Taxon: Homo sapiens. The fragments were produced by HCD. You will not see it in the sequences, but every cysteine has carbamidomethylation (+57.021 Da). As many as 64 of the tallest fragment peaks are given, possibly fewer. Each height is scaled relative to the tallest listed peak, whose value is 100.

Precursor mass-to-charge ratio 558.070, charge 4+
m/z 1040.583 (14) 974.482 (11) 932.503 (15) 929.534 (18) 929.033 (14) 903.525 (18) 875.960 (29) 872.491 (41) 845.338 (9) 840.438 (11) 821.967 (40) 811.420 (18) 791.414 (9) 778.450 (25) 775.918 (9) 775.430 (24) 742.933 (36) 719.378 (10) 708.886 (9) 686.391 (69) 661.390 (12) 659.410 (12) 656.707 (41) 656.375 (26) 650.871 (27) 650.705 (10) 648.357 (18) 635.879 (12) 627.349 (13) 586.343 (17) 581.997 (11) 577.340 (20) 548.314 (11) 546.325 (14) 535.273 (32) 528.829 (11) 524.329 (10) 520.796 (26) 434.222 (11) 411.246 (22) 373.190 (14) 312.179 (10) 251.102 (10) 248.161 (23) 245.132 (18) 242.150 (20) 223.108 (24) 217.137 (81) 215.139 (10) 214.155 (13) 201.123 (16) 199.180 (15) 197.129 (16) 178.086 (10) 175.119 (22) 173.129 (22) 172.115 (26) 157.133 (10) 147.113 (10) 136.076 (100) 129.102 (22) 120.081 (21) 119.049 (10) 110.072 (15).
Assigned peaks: [(175.12, "y1+ +R"), (312.18, "y2+ +H"), (411.25, "y3+ +V"), (524.33, "y4+ +I"), (661.39, "y5+ +H"), (775.43, "y6+ +N"), (903.53, "y7+ +K"), (1040.58, "y8+ +H"), (520.80, "y8++"), (577.34, "y9++ +L"), (650.87, "y10++ +F"), (686.39, "y11++ +A"), (742.93, "y12++ +I"), (778.45, "y13++ +A"), (821.97, "y14++ +S"), (548.31, "y14+++"), (872.49, "y15++ +T"), (582.00, "y15+++"), (929.03, "y16++ +L"), (245.13, "b2+ +ML"), (373.19, "b3+ +Q"), (217.14, "a2+"), (197.13, "LT-H2O internal"), (214.16, "LQ-CO internal"), (215.14, "LT internal"), (242.15, "LQ internal"), (110.07, "H immonium"), (120.08, "F immonium"), (929.53, "y16++ M+1")]
Ranked matches:
* MLQLTSAIAFLHKNHIVHR	probable
Modified residues: none; Calculated monoisotopic mass: 2228.2364 Da